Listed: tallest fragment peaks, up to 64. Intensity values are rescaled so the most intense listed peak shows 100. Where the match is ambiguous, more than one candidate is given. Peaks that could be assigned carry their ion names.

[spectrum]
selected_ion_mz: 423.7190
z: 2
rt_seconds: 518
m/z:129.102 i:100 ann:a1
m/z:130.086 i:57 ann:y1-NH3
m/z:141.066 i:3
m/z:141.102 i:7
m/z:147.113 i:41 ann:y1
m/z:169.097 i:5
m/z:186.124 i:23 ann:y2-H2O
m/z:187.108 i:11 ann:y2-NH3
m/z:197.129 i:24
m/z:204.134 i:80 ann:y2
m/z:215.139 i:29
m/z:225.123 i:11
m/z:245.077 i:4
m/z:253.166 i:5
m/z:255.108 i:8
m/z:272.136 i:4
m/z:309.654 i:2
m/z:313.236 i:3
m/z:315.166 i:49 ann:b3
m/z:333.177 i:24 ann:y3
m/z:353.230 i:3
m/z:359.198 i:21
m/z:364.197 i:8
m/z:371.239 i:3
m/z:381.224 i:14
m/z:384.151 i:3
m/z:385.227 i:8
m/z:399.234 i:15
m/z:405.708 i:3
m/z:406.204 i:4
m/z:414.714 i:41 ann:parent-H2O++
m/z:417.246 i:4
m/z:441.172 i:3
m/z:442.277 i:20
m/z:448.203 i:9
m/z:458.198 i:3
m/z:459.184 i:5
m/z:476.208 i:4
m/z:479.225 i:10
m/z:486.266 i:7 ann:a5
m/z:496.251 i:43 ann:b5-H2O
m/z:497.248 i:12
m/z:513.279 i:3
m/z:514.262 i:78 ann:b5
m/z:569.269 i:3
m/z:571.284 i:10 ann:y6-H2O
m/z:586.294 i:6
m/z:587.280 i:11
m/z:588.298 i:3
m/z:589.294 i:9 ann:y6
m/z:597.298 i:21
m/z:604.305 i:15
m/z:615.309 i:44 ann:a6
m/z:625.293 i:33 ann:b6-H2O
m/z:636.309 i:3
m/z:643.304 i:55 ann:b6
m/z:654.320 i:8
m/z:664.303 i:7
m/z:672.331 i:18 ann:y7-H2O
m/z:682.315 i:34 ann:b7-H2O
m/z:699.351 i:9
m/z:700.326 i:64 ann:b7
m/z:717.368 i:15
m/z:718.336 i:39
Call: [Carbamyl]-LTGQAEGK
Estimated probability: 0.65
Neutral mass: 845.423 Da

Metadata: This one is from Homo sapiens. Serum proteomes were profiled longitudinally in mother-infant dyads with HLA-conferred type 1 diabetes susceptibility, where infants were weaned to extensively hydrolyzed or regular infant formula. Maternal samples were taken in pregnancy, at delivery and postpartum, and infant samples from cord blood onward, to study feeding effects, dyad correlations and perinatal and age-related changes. Proteins were subjected to digestion with trypsin. Precursors were fragmented using HCD; instrument: Q Exactive HF.